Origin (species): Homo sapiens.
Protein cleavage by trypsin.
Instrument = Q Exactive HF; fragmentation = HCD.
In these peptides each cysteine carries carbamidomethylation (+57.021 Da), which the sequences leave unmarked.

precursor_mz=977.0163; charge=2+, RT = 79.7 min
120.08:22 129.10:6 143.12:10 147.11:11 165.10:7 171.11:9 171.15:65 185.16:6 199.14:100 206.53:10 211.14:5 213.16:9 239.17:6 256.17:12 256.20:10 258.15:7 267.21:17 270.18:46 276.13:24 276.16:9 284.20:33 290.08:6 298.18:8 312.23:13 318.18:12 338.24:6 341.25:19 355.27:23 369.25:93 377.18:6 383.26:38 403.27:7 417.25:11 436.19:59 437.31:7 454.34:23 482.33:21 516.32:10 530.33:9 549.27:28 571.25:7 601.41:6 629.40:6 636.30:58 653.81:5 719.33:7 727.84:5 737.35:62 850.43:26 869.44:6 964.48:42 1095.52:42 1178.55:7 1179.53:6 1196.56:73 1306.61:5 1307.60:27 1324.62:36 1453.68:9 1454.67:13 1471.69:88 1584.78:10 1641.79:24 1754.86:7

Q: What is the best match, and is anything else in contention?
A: VVLGIFQTMNLTSLCEK (confident)

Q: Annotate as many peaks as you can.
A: 199.14 b(2) | 369.25 b(4) | 1471.69 y(12) | 1196.56 y(10) | 171.15 a(2) | 737.35 y(6) | 436.19 y(3) | 636.30 y(5) | 270.18 VLG internal | 1095.52 y(9) | 964.48 y(8) | 383.26 VLGI internal | 1324.62 y(11) | 284.20 LGI internal | 549.27 y(4) | 1307.60 y(11)-NH3 | 850.43 y(7) | 276.13 FQ internal | 1641.79 y(14) | 454.34 a(5) | 120.08 immonium F | 482.33 b(5) | 341.25 a(4) | 1454.67 y(12)-NH3 | 312.23 b(3) | 318.18 GIF internal | 147.11 y(1) | 1584.78 y(13) | 143.12 LG-CO internal | 171.11 LG internal | 213.16 VL internal | 276.16 y(2) | 1453.68 y(12)-H2O | 719.33 y(6)-H2O | 1178.55 y(10)-H2O | 258.15 y(2)-H2O | 185.16 VL-CO internal | 377.18 FQT internal | 290.08 CE internal | 629.40 b(6) | 601.41 a(6) | 1179.53 y(10)-NH3 | 129.10 y(1)-H2O | 1306.61 y(11)-H2O | 727.84 y(12)-NH3++ | 653.81 y(11)-H2O++

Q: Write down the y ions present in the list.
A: y1, y2, y3, y4, y5, y6, y7, y8, y9, y10, y11, y12, y13 and y14.

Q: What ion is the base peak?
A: The ion b(2) gives the peak at m/z 199.14; it corresponds to the first 2 residues (VV), charge 1+.

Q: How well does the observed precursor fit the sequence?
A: A theoretical m/z of 977.0128 puts the error at +3.6 ppm.

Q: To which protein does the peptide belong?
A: NACHT, LRR and PYD domains-containing protein 13 (NLRP13, Q86W25), residues 84 to 100.